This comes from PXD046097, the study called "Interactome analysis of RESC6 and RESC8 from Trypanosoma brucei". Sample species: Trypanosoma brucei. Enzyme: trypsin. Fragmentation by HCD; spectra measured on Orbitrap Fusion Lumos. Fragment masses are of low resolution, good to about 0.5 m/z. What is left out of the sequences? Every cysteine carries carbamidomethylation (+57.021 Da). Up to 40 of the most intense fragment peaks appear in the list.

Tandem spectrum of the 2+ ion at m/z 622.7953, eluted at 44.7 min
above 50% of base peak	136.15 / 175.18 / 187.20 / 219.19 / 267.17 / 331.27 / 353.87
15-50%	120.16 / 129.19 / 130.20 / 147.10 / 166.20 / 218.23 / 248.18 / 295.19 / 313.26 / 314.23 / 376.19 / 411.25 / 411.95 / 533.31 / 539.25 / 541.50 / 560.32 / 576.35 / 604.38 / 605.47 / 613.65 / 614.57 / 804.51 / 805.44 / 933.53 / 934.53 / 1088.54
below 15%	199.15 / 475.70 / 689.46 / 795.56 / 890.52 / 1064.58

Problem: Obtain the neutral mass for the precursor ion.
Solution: A neutral mass of 1243.576 Da follows from (m/z − 1.00728) × 2.

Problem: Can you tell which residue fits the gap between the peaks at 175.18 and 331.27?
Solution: The two peaks differ by 156.09; this matches arginine (R), residue mass 156.10.

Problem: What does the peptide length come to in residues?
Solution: Number of residues: 9.

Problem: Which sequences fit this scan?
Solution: YMEDLFDRR
Match confidence: high, 99%
Competing matches: none

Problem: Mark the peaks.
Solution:
120.16,immonium F
175.18,y_1
267.17,a_2
295.19,b_2
313.26,y_2-H2O
331.27,y_2
353.87,y_5^2
411.25,y_6^2
475.70,y_7^2
539.25,b_4
541.50,y_8^2
576.35,y_4-NH3
613.65,prec-H2O^2
689.46,y_5-NH3
804.51,y_6-NH3
933.53,y_7-NH3
934.53,y_7-NH3 13C
1064.58,y_8-NH3

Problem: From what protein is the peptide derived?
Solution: Prolyl endopeptidase-like (Tb07.26A24.30, Q57XB0), residues 64 to 72.

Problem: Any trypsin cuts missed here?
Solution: No cut occurred after R8, so the count is 1.